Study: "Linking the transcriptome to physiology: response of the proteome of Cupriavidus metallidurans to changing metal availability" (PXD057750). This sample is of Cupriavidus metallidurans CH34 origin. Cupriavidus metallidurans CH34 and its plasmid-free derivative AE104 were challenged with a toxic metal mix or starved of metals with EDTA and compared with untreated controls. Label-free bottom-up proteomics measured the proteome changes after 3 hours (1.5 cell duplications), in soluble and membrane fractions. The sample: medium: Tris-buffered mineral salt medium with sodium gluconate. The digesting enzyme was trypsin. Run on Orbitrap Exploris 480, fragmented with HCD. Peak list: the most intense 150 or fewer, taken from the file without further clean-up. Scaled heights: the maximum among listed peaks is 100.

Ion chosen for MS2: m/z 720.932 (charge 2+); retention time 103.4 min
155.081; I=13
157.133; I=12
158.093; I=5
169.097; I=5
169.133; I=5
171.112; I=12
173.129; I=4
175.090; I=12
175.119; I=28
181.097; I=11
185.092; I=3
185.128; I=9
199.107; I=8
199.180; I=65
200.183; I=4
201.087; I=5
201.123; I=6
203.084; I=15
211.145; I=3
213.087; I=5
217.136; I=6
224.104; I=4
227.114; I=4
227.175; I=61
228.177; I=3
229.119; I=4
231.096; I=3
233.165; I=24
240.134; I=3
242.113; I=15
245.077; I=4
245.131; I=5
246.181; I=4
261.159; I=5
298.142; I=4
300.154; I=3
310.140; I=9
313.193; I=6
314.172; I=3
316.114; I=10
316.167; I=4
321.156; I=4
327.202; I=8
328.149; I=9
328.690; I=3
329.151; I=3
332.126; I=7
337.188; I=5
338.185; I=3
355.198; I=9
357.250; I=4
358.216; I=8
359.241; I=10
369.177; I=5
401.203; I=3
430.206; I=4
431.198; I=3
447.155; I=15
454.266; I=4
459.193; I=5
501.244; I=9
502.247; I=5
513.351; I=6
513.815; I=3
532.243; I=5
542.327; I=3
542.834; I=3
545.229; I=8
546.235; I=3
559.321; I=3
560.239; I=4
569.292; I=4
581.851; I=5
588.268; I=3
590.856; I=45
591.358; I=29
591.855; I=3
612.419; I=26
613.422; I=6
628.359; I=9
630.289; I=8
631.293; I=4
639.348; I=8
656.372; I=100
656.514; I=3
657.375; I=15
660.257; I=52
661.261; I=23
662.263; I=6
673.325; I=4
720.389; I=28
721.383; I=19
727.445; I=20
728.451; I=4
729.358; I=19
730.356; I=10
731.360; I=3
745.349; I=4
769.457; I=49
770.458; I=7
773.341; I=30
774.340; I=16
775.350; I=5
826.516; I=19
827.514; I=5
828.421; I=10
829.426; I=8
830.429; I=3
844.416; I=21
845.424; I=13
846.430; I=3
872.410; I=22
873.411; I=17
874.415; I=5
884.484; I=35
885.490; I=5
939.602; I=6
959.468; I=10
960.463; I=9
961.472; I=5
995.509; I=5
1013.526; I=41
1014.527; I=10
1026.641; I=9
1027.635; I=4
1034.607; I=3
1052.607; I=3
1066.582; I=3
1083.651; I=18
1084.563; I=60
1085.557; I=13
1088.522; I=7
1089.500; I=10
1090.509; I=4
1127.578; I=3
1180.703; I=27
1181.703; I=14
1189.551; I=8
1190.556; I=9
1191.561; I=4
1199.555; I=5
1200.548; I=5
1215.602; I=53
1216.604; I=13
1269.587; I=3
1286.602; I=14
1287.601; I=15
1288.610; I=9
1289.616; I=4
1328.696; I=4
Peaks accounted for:
357.25: y(3)
513.35: y(4)
612.42: y(5)
727.45: y(6)
826.52: y(7)
939.60: y(8)
1026.64: y(9)
513.82: y(9) 2+
1083.65: y(10)
542.33: y(10) 2+
1180.70: y(11)
590.86: y(11) 2+
261.16: b(2)
358.22: b(3)
581.85: y(11)-H2O 2+
233.17: a(2)
591.36: y(11) 2+ isotope
591.86: y(11) 2+ 2nd isotope
613.42: y(5) isotope
728.45: y(6) isotope
827.51: y(7) isotope
1027.64: y(9) isotope
1181.70: y(11) isotope
Sequence: FLPGSLVDVRPIK
ID confidence: confident, 99%
Theoretical neutral mass: 1439.8500 Da
Explained intensity: 17%
Bonds covered: 9 of 12
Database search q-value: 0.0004
From protein: 30S ribosomal protein S1 (rpsA, Q1LQG8)
Protein positions: 135-147
Measured neutral mass: 1439.849 Da
Specificity: one end was not made by the enzyme
Residues the ladder does not order: F1-L2, P11-K13